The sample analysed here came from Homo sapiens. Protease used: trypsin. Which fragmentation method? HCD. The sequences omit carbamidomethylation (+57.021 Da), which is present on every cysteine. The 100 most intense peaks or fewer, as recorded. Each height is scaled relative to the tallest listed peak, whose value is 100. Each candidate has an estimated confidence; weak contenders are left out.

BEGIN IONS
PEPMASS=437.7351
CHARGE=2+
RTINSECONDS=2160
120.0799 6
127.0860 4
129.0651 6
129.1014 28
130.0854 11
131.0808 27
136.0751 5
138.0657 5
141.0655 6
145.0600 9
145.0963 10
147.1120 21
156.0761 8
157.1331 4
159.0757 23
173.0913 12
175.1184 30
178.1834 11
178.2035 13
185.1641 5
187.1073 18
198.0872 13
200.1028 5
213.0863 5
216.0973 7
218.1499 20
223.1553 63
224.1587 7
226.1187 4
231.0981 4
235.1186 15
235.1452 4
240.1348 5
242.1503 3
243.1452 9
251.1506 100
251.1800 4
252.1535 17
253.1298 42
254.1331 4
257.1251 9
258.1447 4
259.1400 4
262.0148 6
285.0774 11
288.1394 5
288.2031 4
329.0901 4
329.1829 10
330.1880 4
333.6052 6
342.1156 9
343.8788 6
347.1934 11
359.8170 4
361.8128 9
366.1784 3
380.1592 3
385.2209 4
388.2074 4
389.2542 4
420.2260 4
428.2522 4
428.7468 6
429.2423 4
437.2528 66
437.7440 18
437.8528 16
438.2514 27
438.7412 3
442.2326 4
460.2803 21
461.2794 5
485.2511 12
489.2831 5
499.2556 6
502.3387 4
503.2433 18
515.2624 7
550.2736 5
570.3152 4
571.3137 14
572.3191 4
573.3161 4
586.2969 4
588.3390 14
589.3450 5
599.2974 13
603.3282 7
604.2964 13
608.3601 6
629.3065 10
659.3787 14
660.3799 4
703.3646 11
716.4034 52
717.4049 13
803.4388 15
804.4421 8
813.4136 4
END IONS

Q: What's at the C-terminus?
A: Lysine, K.

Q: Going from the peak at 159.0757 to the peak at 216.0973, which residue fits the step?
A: Subtraction gives 57.0216, which matches the residue mass of glycine (G) (57.0215).

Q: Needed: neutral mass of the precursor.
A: 873.456 Da; that is (m/z − 1.00728) times 2.

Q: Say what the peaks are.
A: y1 +K 147.11, y2 +A 218.15, y3 +E 347.19, y4 +L 460.28, y5 +Q 588.34, y6 +A 659.38, y7 +G 716.40, y8 +S 803.44, b2 +AS 159.08, b3 +G 216.10, y1-H2O 129.10, y1-NH3 130.09, y3-H2O 329.18, y5-H2O 570.32, y5-NH3 571.31, b2-H2O 141.07, b3-H2O 198.09, a2 131.08, GAQ internal 257.13, AQLE internal 442.23, y3-H2O iso1 330.19, y4 iso1 461.28, y5-NH3 iso1 572.32, y5 iso1 589.35, y6 iso1 660.38, y7 iso1 717.40, y8 iso1 804.44

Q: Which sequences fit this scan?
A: ASGAQLEAK
Chance of being right: 99%

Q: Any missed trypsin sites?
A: Count: 0.